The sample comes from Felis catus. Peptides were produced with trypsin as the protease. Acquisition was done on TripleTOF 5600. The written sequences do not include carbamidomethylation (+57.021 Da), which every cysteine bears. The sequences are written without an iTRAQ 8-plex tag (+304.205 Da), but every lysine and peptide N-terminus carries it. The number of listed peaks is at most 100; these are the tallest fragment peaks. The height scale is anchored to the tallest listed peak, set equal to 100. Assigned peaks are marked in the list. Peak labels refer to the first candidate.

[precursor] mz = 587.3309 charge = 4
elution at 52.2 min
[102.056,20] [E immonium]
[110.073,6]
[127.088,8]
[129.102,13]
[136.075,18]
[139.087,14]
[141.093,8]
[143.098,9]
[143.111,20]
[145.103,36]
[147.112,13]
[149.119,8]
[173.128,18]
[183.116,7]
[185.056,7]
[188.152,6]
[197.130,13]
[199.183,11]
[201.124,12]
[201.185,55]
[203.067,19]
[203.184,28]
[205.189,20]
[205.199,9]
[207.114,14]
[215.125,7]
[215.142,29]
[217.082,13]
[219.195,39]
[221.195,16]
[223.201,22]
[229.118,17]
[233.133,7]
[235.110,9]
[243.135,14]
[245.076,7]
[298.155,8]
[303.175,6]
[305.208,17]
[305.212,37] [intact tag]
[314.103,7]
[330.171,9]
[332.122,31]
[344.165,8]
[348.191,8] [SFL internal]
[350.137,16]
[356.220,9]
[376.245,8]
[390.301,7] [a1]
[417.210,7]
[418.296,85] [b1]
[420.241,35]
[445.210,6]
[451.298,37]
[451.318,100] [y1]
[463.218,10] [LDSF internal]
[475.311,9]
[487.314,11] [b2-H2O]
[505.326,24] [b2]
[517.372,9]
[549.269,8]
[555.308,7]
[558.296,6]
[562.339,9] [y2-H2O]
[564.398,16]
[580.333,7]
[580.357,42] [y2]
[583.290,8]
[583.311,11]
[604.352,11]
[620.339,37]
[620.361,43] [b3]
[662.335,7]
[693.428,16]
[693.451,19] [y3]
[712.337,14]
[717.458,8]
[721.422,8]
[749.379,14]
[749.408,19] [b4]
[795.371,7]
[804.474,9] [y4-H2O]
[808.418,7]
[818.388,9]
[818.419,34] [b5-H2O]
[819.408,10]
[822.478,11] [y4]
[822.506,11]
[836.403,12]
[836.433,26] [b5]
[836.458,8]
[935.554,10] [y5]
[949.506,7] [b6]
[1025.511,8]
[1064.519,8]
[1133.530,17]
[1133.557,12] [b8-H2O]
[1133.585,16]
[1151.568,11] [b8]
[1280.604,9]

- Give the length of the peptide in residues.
  Residue count: 15.

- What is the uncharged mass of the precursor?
  Using (m/z − 1.00728) × 4, the mass is 2345.294 Da.

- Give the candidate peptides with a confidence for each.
  LSDESLDSFLIELEK, probability 0.90

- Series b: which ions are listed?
  b1, b2, b3, b4, b5, b6 and b8.

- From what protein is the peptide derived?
  Family with sequence similarity 91 member A1 (FAM91A1, A0ABI7YF93), residues 412 to 426.

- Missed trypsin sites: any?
  It has none.